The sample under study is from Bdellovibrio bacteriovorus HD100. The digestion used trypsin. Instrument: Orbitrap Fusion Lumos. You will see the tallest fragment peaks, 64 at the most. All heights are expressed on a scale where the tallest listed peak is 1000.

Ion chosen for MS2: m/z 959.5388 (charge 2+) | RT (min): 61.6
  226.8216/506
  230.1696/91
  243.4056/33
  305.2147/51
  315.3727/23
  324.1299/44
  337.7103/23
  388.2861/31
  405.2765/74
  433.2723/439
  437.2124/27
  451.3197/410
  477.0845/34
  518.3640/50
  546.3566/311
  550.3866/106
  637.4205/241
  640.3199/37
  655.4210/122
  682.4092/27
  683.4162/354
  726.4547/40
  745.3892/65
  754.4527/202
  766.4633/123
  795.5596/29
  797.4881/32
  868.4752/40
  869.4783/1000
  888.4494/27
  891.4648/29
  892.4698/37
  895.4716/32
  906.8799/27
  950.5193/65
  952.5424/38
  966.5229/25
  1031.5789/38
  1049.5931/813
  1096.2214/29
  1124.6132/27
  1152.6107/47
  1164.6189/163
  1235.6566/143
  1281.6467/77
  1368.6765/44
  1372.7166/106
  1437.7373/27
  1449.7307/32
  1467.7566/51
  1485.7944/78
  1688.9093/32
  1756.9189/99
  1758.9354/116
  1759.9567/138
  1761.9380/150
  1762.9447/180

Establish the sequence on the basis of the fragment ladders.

Precursor m/z 959.5388, charge 2+, neutral mass 1917.063 Da.

Starting from water plus a proton (19.018), the y series reads from the C-terminus:
y1 451.3197: +432.3019 = K(+304.21)
y2 550.3866: +99.0669 = V
y3 637.4205: +87.0339 = S
y4 766.4633: +129.0428 = E
y5 952.5424: +186.0791 = W
y6 1049.5931: +97.0507 = P
y7 1164.6189: +115.0258 = D
y8 1235.6566: +71.0377 = A
y9 1372.7166: +137.0600 = H
y10 1485.7944: +113.0778 = L/I
Interval from the last y ion to the full peptide (MH+): 432.28 = Q with the terminal +304.21

b series, reading in from the N-terminus, initial value a proton (1.007):
b1 433.2723: +432.2650 = Q with the terminal +304.21
b2 546.3566: +113.0843 = L/I
b3 683.4162: +137.0596 = H
b4 754.4527: +71.0365 = A
b5 869.4783: +115.0256 = D
b6 966.5229: +97.0446 = P
b7 1152.6107: +186.0878 = W
b8 1281.6467: +129.0360 = E
b9 1368.6765: +87.0298 = S
b10 1467.7566: +99.0801 = V
Step from the final b ion to the whole peptide (MH+ - H2O): 432.30 = K(+304.21)

Result: [TMTpro]-QLHADPWESVK[TMTpro], 1917.061 Da (calculated). Telling L from I takes more than these masses.

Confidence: near certain, 99%
Assigned peaks:
  305.2147 tag ion
  324.1299 internal HAD
  405.2765 a1
  433.2723 b1
  437.2124 internal LHAD
  451.3197 y1
  518.3640 a2
  546.3566 b2
  550.3866 y2
  637.4205 y3
  655.4210 a3
  683.4162 b3
  726.4547 a4
  754.4527 b4
  766.4633 y4
  869.4783 b5
  952.5424 y5
  966.5229 b6
  1031.5789 y6-H2O
  1049.5931 y6
  1124.6132 a7
  1152.6107 b7
  1164.6189 y7
  1235.6566 y8
  1281.6467 b8
  1368.6765 b9
  1372.7166 y9
  1449.7307 b10-H2O
  1467.7566 b10
  1485.7944 y10